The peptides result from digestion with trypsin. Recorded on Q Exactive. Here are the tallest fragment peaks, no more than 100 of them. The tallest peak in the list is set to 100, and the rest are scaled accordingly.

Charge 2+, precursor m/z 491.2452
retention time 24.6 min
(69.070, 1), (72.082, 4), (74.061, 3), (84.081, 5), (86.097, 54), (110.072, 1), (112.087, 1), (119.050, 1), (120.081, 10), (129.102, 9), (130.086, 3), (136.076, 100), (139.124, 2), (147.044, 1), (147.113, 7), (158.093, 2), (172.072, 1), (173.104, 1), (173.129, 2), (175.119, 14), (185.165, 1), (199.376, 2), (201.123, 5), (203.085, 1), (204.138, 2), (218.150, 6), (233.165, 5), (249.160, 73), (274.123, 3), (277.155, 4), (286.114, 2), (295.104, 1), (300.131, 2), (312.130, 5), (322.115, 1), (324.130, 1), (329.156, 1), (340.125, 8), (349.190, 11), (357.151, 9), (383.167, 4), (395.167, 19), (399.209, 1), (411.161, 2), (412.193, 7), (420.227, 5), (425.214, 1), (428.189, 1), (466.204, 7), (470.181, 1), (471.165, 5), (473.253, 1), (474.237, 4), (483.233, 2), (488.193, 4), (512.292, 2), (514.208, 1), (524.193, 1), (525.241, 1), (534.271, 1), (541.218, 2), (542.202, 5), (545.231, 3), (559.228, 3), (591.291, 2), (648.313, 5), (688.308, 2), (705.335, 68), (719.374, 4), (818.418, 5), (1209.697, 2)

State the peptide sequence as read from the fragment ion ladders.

In neutral form, the 2+ precursor at m/z 491.2452 has a mass of 980.476 Da.

y fragments, read from the C-terminus, starting with one water and one proton (19.018):
y1 147.113: +128.095 = K
y2 218.150: +71.037 = A
y3 349.190: +131.040 = M
y4 420.227: +71.037 = A
y5 534.271: +114.044 = N
y6 591.291: +57.020 = G
y7 648.313: +57.022 = G
y8 705.335: +57.022 = G
y9 818.418: +113.083 = L/I
MH+ - last y ion: 163.07 = Y

The peptide assignment is YIGGGNAMAK, for which the calculated mass is 980.475 Da. Note that the steps do not separate L from I.

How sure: high
Matched peaks:
mz,ion
84.081,imm K-NH3
86.097,imm L/I
129.102,y1-H2O
130.086,y1-NH3
136.076,imm Y
147.113,y1
172.072,int. GN
201.123,y2-NH3
203.085,int. AM
218.150,y2
249.160,a2
274.123,int. AMA
277.155,b2
286.114,int. GGGN
300.131,int. GGNA
349.190,y3
420.227,y4
534.271,y5
545.231,b6-NH3
591.291,y6
648.313,y7
688.308,y8-NH3
705.335,y8
818.418,y9